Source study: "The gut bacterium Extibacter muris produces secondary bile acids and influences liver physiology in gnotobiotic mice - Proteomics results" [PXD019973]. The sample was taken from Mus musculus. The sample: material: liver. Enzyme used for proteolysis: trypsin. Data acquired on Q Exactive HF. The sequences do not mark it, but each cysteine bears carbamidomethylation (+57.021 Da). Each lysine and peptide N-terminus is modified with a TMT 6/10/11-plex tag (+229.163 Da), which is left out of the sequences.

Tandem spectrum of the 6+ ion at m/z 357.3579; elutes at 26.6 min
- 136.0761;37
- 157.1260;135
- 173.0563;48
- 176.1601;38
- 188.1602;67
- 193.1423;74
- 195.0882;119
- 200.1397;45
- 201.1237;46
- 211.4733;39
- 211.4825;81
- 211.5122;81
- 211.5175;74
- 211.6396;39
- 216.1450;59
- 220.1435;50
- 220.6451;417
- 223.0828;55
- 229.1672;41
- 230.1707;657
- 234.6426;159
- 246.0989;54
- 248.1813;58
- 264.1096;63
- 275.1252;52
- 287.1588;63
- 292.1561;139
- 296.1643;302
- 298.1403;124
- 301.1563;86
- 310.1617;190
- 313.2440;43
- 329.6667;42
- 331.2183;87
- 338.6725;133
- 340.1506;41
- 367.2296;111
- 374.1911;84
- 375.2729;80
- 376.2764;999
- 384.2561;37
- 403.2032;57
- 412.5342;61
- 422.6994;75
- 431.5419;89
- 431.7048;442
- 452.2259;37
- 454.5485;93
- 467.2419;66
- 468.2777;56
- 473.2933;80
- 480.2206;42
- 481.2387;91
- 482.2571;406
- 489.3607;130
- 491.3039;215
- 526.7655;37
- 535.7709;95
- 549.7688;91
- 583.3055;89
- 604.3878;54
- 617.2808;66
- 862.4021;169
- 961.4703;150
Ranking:
* HDHGADVHHGSVGLDK, high
Modified residues: only the fixed ones | Cleavages seen: 13 of 15 | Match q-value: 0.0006 | Protein match: Multiple coagulation factor deficiency protein 2 homolog (Mcfd2, Q8K5B2) | Residues: 27-42 | Peptide ends: one end was not made by the enzyme | Order taken from the database: S11-G13
Marked peaks:
195.09 → internal HG
230.17 → whole tag
275.13 → internal HH
301.16 → b3-H2O^2
310.16 → b3^2
329.67 → b4-H2O^2
338.67 → b4^2
367.23 → b1
374.19 → b5^2
376.28 → y1
412.53 → b9^3
422.70 → b6-H2O^2
431.54 → b10^3
431.70 → b6^2
473.29 → y2-H2O
481.24 → b7^2
482.26 → b2
491.30 → y2
549.77 → b8^2
604.39 → y3
862.40 → b6
961.47 → b7